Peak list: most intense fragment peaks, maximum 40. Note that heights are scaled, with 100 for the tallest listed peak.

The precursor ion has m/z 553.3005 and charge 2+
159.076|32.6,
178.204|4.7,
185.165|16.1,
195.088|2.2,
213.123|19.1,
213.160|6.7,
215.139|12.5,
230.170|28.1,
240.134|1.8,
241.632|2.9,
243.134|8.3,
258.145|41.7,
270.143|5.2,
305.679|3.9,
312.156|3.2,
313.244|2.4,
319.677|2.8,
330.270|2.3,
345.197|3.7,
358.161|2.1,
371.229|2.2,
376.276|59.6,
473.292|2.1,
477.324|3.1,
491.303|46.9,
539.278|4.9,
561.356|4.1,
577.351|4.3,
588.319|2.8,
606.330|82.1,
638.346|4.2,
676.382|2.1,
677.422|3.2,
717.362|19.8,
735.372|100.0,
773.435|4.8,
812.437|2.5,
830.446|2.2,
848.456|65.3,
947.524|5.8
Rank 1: SAVLEDDK(tmt) - 0.99
Elemental formula: C44[13C]4H81N10[15N]O18
Monoisotopic mass: 1104.5866 Da
Precursor mass error: -0.1 ppm
Bond coverage: 6 of 7
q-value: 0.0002
Organism: Mus musculus
Residues whose order the peaks leave open: S1-A2
Ions assigned:
159.08	b2
185.17	internal-VL-CO
213.16	internal-VL
215.14	internal-LE-CO
230.17	cleaved tag
240.13	b3-H2O
243.13	internal-LE
258.15	b3
358.16	internal-LED
371.23	b4
376.28	y1
473.29	y2-H2O
491.30	y2
588.32	y3-H2O
606.33	y3
717.36	y4-H2O
735.37	y4
830.45	y5-H2O
848.46	y5
947.52	y6

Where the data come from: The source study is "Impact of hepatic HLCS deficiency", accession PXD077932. Sample source (organism): Mus musculus. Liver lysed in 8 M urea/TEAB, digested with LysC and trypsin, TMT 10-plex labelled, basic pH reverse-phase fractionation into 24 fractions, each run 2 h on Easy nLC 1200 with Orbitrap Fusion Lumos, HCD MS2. Sample conditions: run type: fraction series; material: liver; genotype: Hlcs floxed; time: 24 h fasted; tmt mix: eGFP-injected control and iCre-injected Hlcs liver knockout; fraction: 19. Cleavage enzyme: trypsin. Fragmentation by HCD; spectra measured on Orbitrap Fusion Lumos.